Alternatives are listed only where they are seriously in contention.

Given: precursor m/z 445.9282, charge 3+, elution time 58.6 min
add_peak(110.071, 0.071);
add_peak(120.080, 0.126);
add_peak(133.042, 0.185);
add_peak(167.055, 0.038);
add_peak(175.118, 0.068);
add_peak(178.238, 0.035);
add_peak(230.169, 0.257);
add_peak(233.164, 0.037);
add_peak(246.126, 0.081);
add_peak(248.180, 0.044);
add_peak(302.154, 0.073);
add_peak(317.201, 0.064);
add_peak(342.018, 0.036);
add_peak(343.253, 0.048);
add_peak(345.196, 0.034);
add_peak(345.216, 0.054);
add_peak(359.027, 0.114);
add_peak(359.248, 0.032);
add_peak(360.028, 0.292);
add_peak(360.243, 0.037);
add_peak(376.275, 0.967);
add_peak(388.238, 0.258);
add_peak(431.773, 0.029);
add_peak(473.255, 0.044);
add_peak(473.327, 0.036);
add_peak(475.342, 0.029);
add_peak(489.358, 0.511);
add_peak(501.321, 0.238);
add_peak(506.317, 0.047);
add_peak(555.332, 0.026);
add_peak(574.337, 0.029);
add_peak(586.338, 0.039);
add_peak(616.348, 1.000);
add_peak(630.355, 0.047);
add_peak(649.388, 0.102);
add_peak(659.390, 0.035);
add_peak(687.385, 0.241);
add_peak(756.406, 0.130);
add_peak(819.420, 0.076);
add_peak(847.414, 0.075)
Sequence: [+229.1629]-SALDAC[+57.0215]IK[+229.1629] - 99%
Modified residues: a TMT 6/10/11-plex tag on the N-terminus, carbamidomethylation on C6 and a TMT 6/10/11-plex tag on K8
Calculated monoisotopic mass: 1334.7634 Da
Precursor mass error: -0.4 ppm
Bond coverage: 7 of 7
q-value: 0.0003
From protein: Plasmalemma vesicle associated protein (PLVAP, A0ABI8A7S7)
Species: Felis catus
Order taken from the database: none
Identified fragments: 133.04: imm. C(cam), 230.17: tag ion, 317.20: b1, 359.25: y1-NH3, 360.24: a2, 376.28: y1, 388.24: b2, 473.33: a3, 489.36: y2, 501.32: b3, 616.35: b4, 649.39: y3, 659.39: a5, 687.39: b5, 819.42: a6, 847.41: b6

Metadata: Species: Felis catus. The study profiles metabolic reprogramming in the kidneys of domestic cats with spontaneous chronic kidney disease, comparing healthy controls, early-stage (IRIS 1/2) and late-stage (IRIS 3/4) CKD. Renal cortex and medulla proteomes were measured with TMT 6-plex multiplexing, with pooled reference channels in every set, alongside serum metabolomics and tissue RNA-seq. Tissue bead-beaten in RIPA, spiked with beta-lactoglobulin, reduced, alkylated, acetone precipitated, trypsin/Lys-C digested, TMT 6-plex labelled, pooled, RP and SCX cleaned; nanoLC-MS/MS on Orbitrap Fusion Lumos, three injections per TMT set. The sample: material: kidney cortex. The peptides come from proteins digested with trypsin. Which instrument? Orbitrap Fusion Lumos.